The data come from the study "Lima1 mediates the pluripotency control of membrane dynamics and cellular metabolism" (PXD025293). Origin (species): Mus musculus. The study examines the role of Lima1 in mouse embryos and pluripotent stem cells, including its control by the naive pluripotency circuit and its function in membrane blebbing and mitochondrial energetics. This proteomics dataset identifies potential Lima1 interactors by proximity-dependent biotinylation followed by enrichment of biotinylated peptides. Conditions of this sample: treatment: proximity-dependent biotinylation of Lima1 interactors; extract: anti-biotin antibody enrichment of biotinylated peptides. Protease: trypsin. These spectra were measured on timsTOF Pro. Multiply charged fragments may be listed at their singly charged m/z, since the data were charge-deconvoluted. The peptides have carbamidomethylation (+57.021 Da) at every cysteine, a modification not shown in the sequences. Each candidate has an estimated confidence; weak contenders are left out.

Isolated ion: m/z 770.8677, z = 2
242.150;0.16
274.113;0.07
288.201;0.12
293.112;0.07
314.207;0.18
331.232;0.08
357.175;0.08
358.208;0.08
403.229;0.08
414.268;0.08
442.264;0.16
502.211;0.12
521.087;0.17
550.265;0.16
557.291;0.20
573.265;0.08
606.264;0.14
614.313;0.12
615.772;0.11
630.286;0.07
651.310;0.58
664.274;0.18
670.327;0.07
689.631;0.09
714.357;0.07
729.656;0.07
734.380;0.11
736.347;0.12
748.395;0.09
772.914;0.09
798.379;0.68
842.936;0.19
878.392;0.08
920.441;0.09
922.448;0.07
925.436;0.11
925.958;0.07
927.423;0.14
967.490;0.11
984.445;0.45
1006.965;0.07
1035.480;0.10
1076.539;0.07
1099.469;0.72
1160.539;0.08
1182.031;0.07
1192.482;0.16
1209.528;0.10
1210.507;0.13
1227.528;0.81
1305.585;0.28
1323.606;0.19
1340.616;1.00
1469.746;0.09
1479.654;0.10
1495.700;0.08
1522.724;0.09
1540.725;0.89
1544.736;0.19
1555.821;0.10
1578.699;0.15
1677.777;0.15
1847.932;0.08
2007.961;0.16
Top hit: SLLQDGEFTM[Oxidation]DLR (prob. 0.99)
Calculated mass: 1539.7239 Da
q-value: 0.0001
Taxon: Mus musculus
Residues whose order the peaks leave open: S1-L2, L12-R13
Peak annotations: [(242.15, "internal-LQ"), (288.20, "y2"), (314.21, "b3"), (357.18, "internal-LQD"), (403.23, "y3"), (414.27, "a4"), (442.26, "b4"), (550.27, "y4"), (557.29, "b5"), (614.31, "b6"), (651.31, "y5"), (734.38, "y6-CH4SO"), (798.38, "y6"), (920.44, "y8-CH4SO"), (927.42, "y7"), (984.45, "y8"), (1099.47, "y9"), (1209.53, "y10-H2O"), (1210.51, "y10-NH3"), (1227.53, "y10"), (1340.62, "y11"), (1540.73, "parent")]